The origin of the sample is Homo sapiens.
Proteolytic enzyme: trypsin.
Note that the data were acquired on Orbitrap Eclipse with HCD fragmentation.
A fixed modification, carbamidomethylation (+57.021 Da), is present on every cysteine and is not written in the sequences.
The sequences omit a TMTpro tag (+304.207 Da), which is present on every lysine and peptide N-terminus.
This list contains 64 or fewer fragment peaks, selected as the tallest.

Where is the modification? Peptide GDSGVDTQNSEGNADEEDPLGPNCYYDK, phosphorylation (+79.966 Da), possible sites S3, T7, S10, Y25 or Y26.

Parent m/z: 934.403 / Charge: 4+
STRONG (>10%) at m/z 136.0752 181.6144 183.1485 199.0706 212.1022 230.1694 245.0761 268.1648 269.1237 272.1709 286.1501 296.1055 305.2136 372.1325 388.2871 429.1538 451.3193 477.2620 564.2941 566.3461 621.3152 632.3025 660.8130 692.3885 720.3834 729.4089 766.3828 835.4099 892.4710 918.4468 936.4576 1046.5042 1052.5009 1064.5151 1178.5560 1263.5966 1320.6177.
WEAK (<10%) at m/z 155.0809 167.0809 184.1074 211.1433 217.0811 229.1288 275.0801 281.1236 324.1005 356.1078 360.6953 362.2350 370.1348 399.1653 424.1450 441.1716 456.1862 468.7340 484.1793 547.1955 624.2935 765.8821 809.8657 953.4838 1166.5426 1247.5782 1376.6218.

Supporting ion data: b7 at 936.4576, b8 at 1064.5151 and b9 at 1178.5560. Fit: S10, not T7. The signal assigned to b4 at 621.3152, b5 at 720.3834 and b6 at 835.4099 is compatible with S10 and not with S3. Looking at y7^2 at 632.3025, y4 at 892.4710 and y5 at 1052.5009, the match is with S10, not with Y25. It is on S10, making the peptide GDSGVDTQNS(ph)EGNADEEDPLGPNCYYDK.

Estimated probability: 99%
Peak labels:
* 136.0752 = imm(Y)
* 155.0809 = int(GP)
* 183.1485 = int(PL-28)
* 184.1074 = int(PN-28)
* 199.0706 = int(DT-18)
* 211.1433 = int(PL)
* 212.1022 = int(PN)
* 217.0811 = int(DT)
* 245.0761 = int(DE)
* 268.1648 = int(PLG)
* 269.1237 = int(GPN)
* 275.0801 = int(NC)
* 296.1055 = int(CY-28)
* 305.2136 = cleaved tag
* 324.1005 = int(CY)
* 362.2350 = b1
* 372.1325 = int(PNC)
* 429.1538 = int(GPNC)
* 451.3193 = y1
* 477.2620 = b2
* 564.2941 = b3
* 566.3461 = y2
* 621.3152 = b4
* 632.3025 = y7^2
* 660.8130 = y8^2
* 692.3885 = a5
* 720.3834 = b5
* 729.4089 = y3
* 765.8821 = y10^2
* 766.3828 = y10^2+i
* 835.4099 = b6
* 892.4710 = y4
* 918.4468 = b7-18
* 936.4576 = b7
* 1046.5042 = b8-18
* 1052.5009 = y5
* 1064.5151 = b8
* 1166.5426 = y6
* 1178.5560 = b9
* 1247.5782 = b10-98
* 1263.5966 = y7
* 1320.6177 = y8
* 1376.6218 = b11-98